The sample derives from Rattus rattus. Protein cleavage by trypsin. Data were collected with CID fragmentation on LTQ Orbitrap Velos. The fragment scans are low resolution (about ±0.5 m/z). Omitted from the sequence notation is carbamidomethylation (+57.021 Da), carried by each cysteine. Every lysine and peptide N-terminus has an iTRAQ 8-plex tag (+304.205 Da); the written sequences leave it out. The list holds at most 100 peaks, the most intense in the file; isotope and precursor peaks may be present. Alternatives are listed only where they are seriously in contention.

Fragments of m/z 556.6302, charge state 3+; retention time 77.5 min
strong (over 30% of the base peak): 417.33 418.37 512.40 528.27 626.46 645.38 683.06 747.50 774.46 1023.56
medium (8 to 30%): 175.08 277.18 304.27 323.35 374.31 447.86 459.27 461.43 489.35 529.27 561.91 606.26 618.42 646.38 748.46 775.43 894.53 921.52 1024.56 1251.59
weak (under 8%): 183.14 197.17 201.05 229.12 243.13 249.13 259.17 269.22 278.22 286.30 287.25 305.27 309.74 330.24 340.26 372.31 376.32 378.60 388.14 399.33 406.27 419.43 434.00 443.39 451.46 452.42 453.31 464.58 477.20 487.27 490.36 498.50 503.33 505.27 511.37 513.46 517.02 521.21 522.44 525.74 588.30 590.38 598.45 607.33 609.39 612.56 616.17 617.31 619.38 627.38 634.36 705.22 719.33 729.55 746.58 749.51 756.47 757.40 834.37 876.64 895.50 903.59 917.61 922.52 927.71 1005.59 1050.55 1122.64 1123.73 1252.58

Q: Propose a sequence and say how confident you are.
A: IAEEFEVELER (very high, 99%)

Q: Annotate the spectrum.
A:
- 175.08: y1
- 304.27: y2
- 323.35: y5++
- 374.31: b4++
- 399.33: y3-H2O
- 417.33: y3
- 447.86: b5++
- 461.43: a2 or y7++
- 489.35: b2
- 490.36: b2 isotope
- 512.40: b6++
- 561.91: b7++
- 618.42: b3
- 619.38: b3 isotope
- 626.46: b8++
- 645.38: y5
- 646.38: y5 isotope
- 683.06: b9++
- 729.55: b4-H2O
- 747.50: b4 or b10++
- 756.47: y6-H2O
- 757.40: y6-H2O isotope
- 774.46: y6
- 775.43: y6 isotope
- 894.53: b5
- 895.50: b5 isotope
- 921.52: y7
- 922.52: y7 isotope
- 1023.56: b6
- 1024.56: b6 isotope
- 1050.55: y8
- 1122.64: b7
- 1123.73: b7 isotope
- 1251.59: b8
- 1252.58: b8 isotope

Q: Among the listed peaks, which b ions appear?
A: b2, b3, b4, b5, b6, b7, b8 and b9.

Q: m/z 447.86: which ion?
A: m/z 447.86 is labelled b5++, which refers to the first 5 residues (IAEEF), charge 2+.

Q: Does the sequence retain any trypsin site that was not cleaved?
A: Missed sites: 0.

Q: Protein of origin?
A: Pyruvate carboxylase, mitochondrial (Pc, P52873, Rattus norvegicus), residues 1044 to 1054.